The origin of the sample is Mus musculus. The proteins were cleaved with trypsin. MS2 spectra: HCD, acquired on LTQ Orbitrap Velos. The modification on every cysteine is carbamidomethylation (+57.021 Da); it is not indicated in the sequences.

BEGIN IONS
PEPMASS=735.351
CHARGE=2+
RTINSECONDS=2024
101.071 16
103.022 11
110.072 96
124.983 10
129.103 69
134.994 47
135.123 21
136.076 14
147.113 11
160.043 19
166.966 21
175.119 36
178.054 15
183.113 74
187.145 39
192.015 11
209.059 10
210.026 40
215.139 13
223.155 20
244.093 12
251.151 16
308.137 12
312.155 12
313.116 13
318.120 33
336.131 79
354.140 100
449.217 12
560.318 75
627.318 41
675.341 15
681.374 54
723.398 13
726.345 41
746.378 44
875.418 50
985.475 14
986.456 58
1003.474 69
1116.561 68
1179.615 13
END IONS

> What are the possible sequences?
ESHLQEADSQIGR
Probability: 99%

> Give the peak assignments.
b3 = 354.140; imm(H) = 110.072; b3-18 = 336.131; y5 = 560.318; y9 = 1003.474; y10 = 1116.561; y9-17 = 986.456; y8 = 875.418; y7 = 746.378; prec-18^2 = 726.345; y11^2 = 627.318; y1 = 175.119; int. HL-28 = 223.155; imm(Q) = 101.071; int. HL = 251.151; y6 = 675.341; y9-18 = 985.475; b4-18 = 449.217

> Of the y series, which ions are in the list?
y1, y5, y6, y7, y8, y9, y10 and y11.

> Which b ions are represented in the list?
b3.

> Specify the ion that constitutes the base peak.
The ion b3 accounts for m/z 354.140: the first 3 residues (ESH), charge 1+.

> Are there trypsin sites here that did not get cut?
The peptide contains none.